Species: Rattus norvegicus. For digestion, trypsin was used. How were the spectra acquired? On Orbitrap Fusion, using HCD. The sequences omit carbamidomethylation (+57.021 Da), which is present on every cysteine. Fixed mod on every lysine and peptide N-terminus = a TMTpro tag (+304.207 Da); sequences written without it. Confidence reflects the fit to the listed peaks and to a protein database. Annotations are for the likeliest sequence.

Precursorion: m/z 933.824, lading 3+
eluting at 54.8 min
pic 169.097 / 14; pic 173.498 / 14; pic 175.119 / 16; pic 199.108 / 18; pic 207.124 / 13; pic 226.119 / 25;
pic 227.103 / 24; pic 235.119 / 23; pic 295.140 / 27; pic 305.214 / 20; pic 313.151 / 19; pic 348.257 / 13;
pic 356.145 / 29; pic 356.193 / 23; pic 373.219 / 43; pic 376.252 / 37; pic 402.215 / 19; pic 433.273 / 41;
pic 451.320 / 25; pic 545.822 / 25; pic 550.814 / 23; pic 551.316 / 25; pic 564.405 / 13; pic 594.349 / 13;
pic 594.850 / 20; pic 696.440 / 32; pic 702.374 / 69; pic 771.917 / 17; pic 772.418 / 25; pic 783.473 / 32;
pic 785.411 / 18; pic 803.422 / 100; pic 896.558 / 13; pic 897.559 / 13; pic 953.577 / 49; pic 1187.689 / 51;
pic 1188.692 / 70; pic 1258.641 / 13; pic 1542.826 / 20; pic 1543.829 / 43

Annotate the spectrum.
y1	175.119
y3	373.219
y6	696.440
y7	783.473
y8	896.558
y9	953.577
y10²⁺	545.822
y11	1187.689
y11²⁺	594.349
y14	1542.826
y14²⁺	771.917
b1	376.252
b2	433.273
b5	702.374
b6	803.422
y3-NH3	356.193
b6-H2O	785.411
a1	348.257
int PA	169.097
int TP	199.108
int PH-CO	207.124
int PAG	226.119
int PE	227.103
int PH	235.119
int PAGS	313.151
int PEE	356.145
tag ion	305.214
y14²⁺ 13C	772.418
y8 13C	897.559
y11 13C	1188.692

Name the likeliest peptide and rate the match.
AGPGDTPAGSAAPEEPHGLSPLLPTR
Est. probability: 0.99

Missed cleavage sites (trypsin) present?
It has none.

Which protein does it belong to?
Potassium channel subfamily T member 1 (Kcnt1, Q9Z258), residues 15 to 40.